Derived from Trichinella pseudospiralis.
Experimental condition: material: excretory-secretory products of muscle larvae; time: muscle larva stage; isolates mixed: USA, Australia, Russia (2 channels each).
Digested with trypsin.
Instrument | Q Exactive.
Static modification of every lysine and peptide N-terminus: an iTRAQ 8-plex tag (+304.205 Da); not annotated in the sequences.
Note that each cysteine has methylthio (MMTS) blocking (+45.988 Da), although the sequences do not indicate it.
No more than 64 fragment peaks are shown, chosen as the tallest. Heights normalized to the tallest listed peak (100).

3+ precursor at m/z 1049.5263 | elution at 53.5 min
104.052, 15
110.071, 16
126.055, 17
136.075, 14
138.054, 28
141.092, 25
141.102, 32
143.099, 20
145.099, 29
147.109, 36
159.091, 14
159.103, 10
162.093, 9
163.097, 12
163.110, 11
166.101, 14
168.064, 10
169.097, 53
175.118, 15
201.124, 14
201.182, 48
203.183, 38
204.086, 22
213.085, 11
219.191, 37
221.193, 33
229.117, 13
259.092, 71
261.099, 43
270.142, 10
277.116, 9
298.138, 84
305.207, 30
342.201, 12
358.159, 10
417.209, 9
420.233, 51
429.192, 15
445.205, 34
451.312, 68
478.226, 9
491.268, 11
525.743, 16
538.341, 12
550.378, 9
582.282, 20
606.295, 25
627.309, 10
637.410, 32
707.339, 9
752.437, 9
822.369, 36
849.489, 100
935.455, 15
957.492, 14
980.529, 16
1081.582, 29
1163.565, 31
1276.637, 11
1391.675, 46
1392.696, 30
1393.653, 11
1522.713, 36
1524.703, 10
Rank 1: N[+0.9840]ADTDLDILDMPAEFVTMPDSVK
Conf.: 99%
Mods: deamidation on N1 | Formula: C123[13C]14H220N30[15N]2O47S2 | Theoretical neutral mass: 3145.5660 Da | Precursor error: -2.8 ppm | Share of listed intensity explained: 45% | Bond coverage: 17 of 22 | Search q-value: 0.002
Peak identities: 849.489: y_5; 298.138: int PAE; 451.312: y_1; 420.233: b_1; 1391.675: b_10; 1522.713: b_11; 822.369: b_5; 445.205: int PAEF; 637.410: y_3; 1163.565: b_8; 305.207: whole tag; 1081.582: y_7; 606.295: b_3; 980.529: y_6; 104.052: imm. M; 935.455: b_6; 342.201: int LDI; 1276.637: b_9; 491.268: b_2; 752.437: y_4; 707.339: b_4; 550.378: y_2